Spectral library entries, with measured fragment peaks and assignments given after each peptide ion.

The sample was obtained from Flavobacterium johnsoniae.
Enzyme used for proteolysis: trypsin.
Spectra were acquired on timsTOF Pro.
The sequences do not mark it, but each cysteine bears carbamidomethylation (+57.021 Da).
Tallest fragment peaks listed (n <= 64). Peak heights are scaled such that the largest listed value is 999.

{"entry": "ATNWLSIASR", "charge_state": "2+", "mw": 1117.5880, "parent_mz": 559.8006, "peaks": {"533.304": [999, "y(5)"], "646.387": [893, "y(6)"], "832.466": [307, "y(7)"], "946.508": [219, "y(8)"], "1100.570": 180, "445.220": [105, "a(4)"], "446.272": [102, "y(4)"], "473.214": [95, "b(4)"], "550.790": [91, "p-H2O++"], "333.186": [75, "y(3)"], "541.279": 69, "273.134": [62, "internal-NW-CO"], "287.133": [61, "b(3)"], "665.367": 58, "269.122": [57, "b(3)-H2O"], "586.299": [49, "b(5)"], "929.480": [48, "y(8)-NH3"], "428.195": 43, "841.448": 42, "1030.537": [36, "y(9)-NH3"], "1057.528": 32, "569.268": [30, "b(5)-NH3"], "455.194": 29, "301.129": [28, "internal-NW"], "946.521": 27, "1029.531": 27, "655.317": [26, "b(6)-H2O"], "815.446": [25, "y(7)-NH3"], "414.211": [24, "internal-NWL"], "722.370": 23, "316.159": [23, "y(3)-NH3"], "971.515": 22, "262.150": [22, "y(2)"], "797.426": 17, "470.239": 16, "911.464": 16, "523.264": 16, "427.210": 15, "839.433": [15, "b(8)-H2O"], "815.456": 14, "515.285": 13, "777.381": 13, "751.373": 13, "673.331": [13, "b(6)"], "484.216": 12, "507.258": 12, "656.367": 12, "628.383": [12, "y(6)-H2O"], "758.414": 12, "540.293": 12, "239.078": 12, "537.293": 12, "400.222": 11, "465.247": [11, "y(8)-NH3++"], "456.183": [11, "b(4)-NH3"], "272.160": [11, "internal-SIA"], "507.766": 10, "1040.517": 10}}
Confidence: almost certain

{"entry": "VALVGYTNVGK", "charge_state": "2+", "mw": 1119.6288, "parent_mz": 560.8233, "peaks": {"738.377": [999, "y(7)"], "673.330": 492, "837.443": [346, "y(8)"], "505.239": 308, "871.410": 242, "950.534": [238, "y(9)"], "996.474": 187, "504.732": 184, "681.352": [135, "y(6)"], "1021.577": [128, "y(10)"], "518.292": [114, "y(5)"], "985.497": 103, "308.152": 99, "303.195": 83, "336.147": 78, "284.195": [74, "b(3)"], "859.395": 74, "950.579": 70, "1023.573": 68, "997.448": 64, "589.265": 62, "303.204": [59, "y(3)"], "520.262": 53, "400.217": [52, "y(4)-NH3"], "313.186": 51, "602.286": 51, "417.231": 50, "562.803": 49, "625.274": 49, "706.355": 49, "355.272": 47, "601.319": 45, "610.275": 44, "395.262": 43, "594.272": 42, "630.325": 42, "411.223": 40, "492.225": 40, "574.274": 40, "693.319": 40, "496.869": 39, "534.231": 39, "890.525": 39, "490.231": 38, "547.247": 38, "585.347": [38, "b(6)-H2O"], "838.528": 38, "535.241": 37, "654.283": 37, "558.271": 36, "787.407": 36, "327.205": 35, "720.359": [34, "y(7)-H2O"], "729.414": 33, "484.251": 32, "738.427": 32, "859.419": 32, "699.303": 30, "745.462": 30, "838.473": 30, "984.488": 30, "636.314": 30, "825.388": 30, "825.365": 29}}
Confidence: almost certain